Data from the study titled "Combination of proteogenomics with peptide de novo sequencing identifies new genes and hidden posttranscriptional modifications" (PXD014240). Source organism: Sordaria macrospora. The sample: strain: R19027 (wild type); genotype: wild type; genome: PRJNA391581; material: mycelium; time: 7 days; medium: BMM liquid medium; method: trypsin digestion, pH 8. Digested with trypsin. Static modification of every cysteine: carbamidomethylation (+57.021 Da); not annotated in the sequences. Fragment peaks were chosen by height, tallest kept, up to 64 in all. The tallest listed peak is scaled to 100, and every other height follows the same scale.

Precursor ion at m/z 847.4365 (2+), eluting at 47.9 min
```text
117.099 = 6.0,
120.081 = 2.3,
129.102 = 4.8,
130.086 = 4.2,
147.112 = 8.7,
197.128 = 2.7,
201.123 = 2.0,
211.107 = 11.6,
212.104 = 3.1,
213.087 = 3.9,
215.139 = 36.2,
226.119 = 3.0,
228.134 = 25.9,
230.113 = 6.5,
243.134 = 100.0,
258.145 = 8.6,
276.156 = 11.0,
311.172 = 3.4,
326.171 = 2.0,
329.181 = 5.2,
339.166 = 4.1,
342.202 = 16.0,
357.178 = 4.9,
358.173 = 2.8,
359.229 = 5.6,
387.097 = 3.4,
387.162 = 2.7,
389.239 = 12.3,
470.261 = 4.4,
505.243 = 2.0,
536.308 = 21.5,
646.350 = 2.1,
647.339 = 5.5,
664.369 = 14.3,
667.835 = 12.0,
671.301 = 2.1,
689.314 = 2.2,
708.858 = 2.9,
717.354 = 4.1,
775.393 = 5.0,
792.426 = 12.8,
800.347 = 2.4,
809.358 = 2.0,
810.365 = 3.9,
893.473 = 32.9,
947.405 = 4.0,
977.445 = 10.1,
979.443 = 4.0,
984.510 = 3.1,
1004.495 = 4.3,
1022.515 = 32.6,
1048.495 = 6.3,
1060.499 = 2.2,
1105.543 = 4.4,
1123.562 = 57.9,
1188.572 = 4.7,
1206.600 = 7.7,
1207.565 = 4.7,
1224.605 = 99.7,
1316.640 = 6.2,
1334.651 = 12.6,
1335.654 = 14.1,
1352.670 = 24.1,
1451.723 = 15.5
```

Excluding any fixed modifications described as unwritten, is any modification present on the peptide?
None.

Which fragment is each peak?
120.081 = immonium F | 129.102 = y1-H2O | 130.086 = y1-NH3 | 147.112 = y1 | 212.104 = int QT-H2O | 215.139 = a2 | 228.134 = int VQ | 230.113 = int QT | 243.134 = b2 | 258.145 = y2-H2O | 276.156 = y2 | 311.172 = int VQT-H2O | 329.181 = int VQT | 339.166 = int EVQ-H2O | 342.202 = b3 | 357.178 = int EVQ | 358.173 = int TQQ | 389.239 = y3 | 470.261 = b4 | 505.243 = int TQQF | 536.308 = y4 | 646.350 = y5-H2O | 647.339 = y5-NH3 | 664.369 = y5 | 667.835 = y11-H2O²⁺ | 775.393 = y6-NH3 | 792.426 = y6 | 893.473 = y7 | 1022.515 = y8 | 1105.543 = y9-H2O | 1123.562 = y9 | 1206.600 = y10-H2O | 1224.605 = y10 | 1334.651 = y11-H2O | 1335.654 = y11-NH3 | 1352.670 = y11

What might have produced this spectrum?
LEVQTTETQQFLEK
Est. probability: 99%
Close rivals: -

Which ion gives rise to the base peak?
The signal at m/z 243.134 corresponds to b2, namely the first 2 residues (LE), charge 1+.

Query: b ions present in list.
b2, b3 and b4.